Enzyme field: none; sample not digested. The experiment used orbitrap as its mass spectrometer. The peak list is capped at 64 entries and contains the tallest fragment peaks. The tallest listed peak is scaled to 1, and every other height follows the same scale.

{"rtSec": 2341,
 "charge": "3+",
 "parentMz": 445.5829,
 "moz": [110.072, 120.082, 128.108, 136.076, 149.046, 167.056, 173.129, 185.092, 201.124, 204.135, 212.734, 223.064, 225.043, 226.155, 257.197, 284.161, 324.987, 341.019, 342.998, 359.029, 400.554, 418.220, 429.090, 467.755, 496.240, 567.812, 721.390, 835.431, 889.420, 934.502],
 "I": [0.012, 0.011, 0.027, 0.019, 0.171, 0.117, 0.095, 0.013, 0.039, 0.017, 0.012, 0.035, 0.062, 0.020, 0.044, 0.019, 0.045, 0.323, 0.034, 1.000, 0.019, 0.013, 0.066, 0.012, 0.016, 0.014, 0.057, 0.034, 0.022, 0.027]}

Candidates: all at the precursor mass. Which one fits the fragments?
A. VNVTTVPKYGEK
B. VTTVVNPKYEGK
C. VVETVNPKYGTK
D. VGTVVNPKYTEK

Choose B, VTTVVNPKYEGK. The number of matched b and y ions is 2 for A, 9 for B, 0 for C and 0 for D.

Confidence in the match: secure
Ions assigned: 204.135: y2, 496.240: y4, 721.390: y6, 835.431: y7, 418.220: y7(2+), 934.502: y8, 467.755: y8(2+), 567.812: y10(2+), 201.124: b2, 284.161: b3-18, 173.129: a2, 136.076: immonium Y